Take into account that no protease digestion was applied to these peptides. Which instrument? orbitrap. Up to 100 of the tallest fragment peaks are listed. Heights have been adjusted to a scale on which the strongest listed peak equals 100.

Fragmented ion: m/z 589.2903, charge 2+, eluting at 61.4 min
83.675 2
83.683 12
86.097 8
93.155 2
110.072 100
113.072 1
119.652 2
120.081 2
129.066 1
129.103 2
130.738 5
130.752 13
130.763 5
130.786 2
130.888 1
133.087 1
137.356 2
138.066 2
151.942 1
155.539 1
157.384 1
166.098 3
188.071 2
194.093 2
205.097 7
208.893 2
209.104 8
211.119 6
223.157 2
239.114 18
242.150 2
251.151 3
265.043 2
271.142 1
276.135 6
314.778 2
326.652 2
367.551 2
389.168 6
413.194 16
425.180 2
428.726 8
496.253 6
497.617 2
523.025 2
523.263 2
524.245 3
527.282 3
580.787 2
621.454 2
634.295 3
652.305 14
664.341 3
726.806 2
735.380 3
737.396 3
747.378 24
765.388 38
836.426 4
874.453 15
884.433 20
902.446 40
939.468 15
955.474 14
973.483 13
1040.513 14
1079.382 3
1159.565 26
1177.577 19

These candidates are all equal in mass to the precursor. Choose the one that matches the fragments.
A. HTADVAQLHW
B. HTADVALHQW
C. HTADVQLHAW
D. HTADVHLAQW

HTADVQLHAW, labeled C. Tally of matched b and y ions: 8 for A, 7 for B, 13 for C and 7 for D.

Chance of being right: 99%
Assignments:
ion	m/z
immonium L/I	86.097
immonium H	110.072
y1	205.097
int. HA	209.104
a2	211.119
int. LH-CO	223.157
b2	239.114
int. QL	242.150
int. LH	251.151
y2	276.135
b6 2+	326.652
y3	413.194
b4	425.180
a5	496.253
b5	524.245
b6-H2O	634.295
b6	652.305
a7	737.396
b7-H2O	747.378
b7	765.388
a8	874.453
b8-H2O	884.433
b8	902.446
y8	939.468
b9-H2O	955.474
b9	973.483
y9	1040.513
p	1177.577